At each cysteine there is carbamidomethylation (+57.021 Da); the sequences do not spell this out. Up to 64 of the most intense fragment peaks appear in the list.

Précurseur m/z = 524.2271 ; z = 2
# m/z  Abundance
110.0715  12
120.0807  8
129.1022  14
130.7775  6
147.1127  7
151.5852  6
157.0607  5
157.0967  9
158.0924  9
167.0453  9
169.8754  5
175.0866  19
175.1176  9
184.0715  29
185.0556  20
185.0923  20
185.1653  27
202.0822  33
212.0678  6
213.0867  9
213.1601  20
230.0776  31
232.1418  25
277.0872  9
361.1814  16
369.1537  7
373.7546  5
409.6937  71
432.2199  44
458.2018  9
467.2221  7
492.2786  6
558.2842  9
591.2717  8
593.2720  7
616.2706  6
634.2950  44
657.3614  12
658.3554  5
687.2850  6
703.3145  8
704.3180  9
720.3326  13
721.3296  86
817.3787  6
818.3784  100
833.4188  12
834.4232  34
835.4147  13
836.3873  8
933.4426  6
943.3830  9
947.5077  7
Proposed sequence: NDPSW[Oxidation]AEGR (confidence 90%)
Elemental formula: C43H62N14O17; Calculated monoisotopic mass: 1046.4417 Da; Intensity explained: 58%; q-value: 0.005; Measured neutral mass: 1046.440 Da; Residues the ladder does not order: N1-D2
Peak annotations: internal-PS-28 at 157.0967, y1-17 at 158.0924, y1 at 175.1176, internal-PS at 185.0923, a2 at 202.0822, b2-18 at 212.0678, internal-DP at 213.0867, b2 at 230.0776, y2 at 232.1418, y3 at 361.1814, y7(2+) at 409.6937, y4 at 432.2199, y8-18(2+) at 458.2018, y5 at 634.2950, b6 at 687.2850, y6-18 at 703.3145, y6 at 721.3296, y7 at 818.3784

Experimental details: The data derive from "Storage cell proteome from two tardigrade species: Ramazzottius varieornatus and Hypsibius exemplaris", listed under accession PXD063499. The study covers Ramazzottius varieornatus and Hypsibius exemplaris. Storage cells from 100 starved adults per replicate isolated in HBSS, filtered (35 µm), processed with iST kit (lysis, trypsin digestion); nanoLC C18 120 min gradient, Orbitrap Exploris 480 with FAIMS (CV -45/-60), DDA HCD. Conditions of this sample: material: storage cells; treatment: starved 48 h. The proteins were cleaved with trypsin. The instrument was Orbitrap Exploris 480, and the fragmentation method was HCD.